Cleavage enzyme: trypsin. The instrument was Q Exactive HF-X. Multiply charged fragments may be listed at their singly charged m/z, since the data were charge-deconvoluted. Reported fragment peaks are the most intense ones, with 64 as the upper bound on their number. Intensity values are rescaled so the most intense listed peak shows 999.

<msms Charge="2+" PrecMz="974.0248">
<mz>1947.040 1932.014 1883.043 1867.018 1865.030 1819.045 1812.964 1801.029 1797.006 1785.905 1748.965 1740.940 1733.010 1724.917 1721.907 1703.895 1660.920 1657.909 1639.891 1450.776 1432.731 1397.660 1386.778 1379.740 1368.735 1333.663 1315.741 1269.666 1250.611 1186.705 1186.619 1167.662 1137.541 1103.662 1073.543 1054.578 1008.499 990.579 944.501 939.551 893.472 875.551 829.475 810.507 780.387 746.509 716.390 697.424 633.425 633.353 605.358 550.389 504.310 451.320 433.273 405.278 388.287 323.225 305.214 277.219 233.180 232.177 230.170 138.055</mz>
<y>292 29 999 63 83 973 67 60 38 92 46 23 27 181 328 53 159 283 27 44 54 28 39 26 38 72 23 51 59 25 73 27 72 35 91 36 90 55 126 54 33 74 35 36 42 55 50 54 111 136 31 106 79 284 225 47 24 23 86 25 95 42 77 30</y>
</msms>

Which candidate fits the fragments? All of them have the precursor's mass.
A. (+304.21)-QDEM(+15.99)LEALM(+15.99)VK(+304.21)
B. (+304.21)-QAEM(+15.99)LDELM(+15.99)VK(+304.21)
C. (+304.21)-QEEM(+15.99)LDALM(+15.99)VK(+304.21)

Chosen: B ((+304.21)-QAEM(+15.99)LDELM(+15.99)VK(+304.21)). Matched b and y ions: 8 for A, 15 for B and 8 for C.

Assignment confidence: 0.99
Annotated peaks: 305.214: whole tag | 405.278: a1 | 433.273: b1 | 451.320: y1 | 504.310: b2 | 550.389: y2 | 605.358: a3 | 633.353: b3 | 633.425: y3-CH4SO | 697.424: y3 | 716.390: b4-CH4SO | 746.509: y4-CH4SO | 780.387: b4 | 810.507: y4 | 829.475: b5-CH4SO | 875.551: y5-CH4SO | 893.472: b5 | 939.551: y5 | 944.501: b6-CH4SO | 990.579: y6-CH4SO | 1008.499: b6 | 1054.578: y6 | 1073.543: b7-CH4SO | 1103.662: y7-CH4SO | 1137.541: b7 | 1167.662: y7 | 1186.619: b8-CH4SO | 1333.663: b9-CH4SO | 1379.740: y9-CH4SO | 1397.660: b9 | 1432.731: b10-CH4SO | 1450.776: y10-CH4SO | 1947.040: p